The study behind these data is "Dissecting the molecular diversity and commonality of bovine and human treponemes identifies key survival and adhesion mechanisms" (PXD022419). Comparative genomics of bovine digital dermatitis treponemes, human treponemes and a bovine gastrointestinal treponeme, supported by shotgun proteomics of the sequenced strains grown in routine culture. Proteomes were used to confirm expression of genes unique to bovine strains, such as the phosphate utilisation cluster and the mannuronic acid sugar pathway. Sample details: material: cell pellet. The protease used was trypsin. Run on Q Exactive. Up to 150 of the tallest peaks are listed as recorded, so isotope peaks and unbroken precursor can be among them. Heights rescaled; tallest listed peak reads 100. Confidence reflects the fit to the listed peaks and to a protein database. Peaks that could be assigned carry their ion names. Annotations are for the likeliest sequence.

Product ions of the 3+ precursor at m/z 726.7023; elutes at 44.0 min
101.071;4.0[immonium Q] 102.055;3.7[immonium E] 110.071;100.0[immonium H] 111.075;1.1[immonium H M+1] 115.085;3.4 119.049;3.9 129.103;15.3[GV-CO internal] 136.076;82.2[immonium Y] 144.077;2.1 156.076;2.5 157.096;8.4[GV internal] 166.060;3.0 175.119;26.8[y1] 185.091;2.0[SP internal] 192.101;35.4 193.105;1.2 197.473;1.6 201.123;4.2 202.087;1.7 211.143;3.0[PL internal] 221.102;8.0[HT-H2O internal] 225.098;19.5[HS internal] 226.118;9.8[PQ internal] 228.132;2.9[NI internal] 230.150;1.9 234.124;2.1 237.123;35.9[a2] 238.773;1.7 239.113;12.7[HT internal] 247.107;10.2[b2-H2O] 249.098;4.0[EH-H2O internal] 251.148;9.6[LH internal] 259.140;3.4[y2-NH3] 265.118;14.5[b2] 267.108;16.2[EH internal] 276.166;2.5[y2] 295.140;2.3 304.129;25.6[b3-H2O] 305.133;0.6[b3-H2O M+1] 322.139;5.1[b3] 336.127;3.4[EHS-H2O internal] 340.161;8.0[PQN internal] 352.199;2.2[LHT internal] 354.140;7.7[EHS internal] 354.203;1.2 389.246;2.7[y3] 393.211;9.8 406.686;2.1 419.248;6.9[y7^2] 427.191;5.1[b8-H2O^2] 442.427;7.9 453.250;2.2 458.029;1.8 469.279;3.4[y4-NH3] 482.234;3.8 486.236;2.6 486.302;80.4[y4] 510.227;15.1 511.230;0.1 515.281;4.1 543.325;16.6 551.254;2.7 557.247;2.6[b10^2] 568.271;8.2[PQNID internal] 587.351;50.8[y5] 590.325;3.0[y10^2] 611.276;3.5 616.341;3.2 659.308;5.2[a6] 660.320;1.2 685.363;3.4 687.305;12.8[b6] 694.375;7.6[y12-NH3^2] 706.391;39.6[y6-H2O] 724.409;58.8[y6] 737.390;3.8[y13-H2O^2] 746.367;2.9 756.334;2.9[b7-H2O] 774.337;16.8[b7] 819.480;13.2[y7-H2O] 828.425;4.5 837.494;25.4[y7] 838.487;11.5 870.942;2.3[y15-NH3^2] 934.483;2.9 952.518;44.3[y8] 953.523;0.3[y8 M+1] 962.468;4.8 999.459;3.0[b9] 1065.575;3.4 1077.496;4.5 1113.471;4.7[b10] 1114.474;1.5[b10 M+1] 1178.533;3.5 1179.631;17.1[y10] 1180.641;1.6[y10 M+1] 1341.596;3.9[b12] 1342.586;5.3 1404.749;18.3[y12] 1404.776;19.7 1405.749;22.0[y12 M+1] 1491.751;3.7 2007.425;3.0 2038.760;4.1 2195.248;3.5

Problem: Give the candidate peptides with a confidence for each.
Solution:
1) YTGVEHSPQNIDLHTPLTR (0.99)

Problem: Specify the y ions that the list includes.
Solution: y1, y2, y3, y4, y5, y6, y7, y8, y10 and y12.